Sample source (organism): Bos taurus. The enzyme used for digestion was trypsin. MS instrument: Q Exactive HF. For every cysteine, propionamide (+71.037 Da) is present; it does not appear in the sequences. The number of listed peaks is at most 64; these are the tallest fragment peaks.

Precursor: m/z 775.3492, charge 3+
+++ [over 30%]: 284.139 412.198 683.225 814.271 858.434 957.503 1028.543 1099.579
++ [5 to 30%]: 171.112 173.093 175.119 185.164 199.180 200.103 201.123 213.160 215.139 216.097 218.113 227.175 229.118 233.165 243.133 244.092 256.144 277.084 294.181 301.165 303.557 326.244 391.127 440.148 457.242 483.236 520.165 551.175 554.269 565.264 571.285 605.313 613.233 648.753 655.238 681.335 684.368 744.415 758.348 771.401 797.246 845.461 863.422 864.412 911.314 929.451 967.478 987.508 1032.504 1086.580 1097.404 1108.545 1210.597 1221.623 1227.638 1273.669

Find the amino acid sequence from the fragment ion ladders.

The neutral mass calculated from the precursor m/z 775.3492 and charge 3+ is 2323.026 Da.

y ladder as read from the C-terminus, with water plus a proton (19.018) as the base:
y2 294.181: +275.163 = a gap consistent with F + K
y3 457.242: +163.061 = Y
y4 571.285: +114.043 = N
y5 684.368: +113.083 = L/I
y6 771.401: +87.033 = S
y7 858.434: +87.033 = S
y8 957.503: +99.069 = V
y9 1028.543: +71.040 = A
y10 1099.579: +71.036 = A
y11 1227.638: +128.059 = Q
From the final y ion to the full peptide (MH+): 1096.40 = an open gap

The b-ion series, read from the N-terminus, with a start of 1.007 (one proton):
b2 244.092: +243.085 = a gap consistent with D + Q, or E + N, or G + W
b3 391.127: +147.035 = M(+15.99)
b4 520.165: +129.038 = E
b5 683.225: +163.060 = Y
b6 814.271: +131.046 = M
b7 911.314: +97.043 = P
b8 1097.404: +186.090 = W

That gives <243.085>M(+15.99)EYMPWQAAVSSLNY<275.163>; these steps do not settle the rest. Each L may be isoleucine.

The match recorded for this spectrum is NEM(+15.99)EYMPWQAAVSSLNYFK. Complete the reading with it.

NE accounts for the 243.085 gap (calc. 243.086).
FK accounts for the 275.163 gap (calc. 275.163).
The peptide's calculated mass is 2323.029 Da.

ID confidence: 0.99
Labelled peaks: internal AV = 171.112 | internal QA = 200.103 | internal SL = 201.123 | a2 = 216.097 | b2 = 244.092 | internal PW-CO = 256.144 | internal EM(+15.99) = 277.084 | internal PW = 284.139 | y2 = 294.181 | b3 = 391.127 | internal PWQ = 412.198 | internal M(+15.99)EY = 440.148 | y3 = 457.242 | internal PWQA = 483.236 | b4 = 520.165 | internal PWQAA = 554.269 | y4 = 571.285 | y11-H2O(2+) = 605.313 | a5 = 655.238 | b5 = 683.225 | y5 = 684.368 | y6 = 771.401 | b6-NH3 = 797.246 | b6 = 814.271 | y7 = 858.434 | b7 = 911.314 | y8 = 957.503 | y9 = 1028.543 | b8 = 1097.404 | y10 = 1099.579 | y11-NH3 = 1210.597 | y11 = 1227.638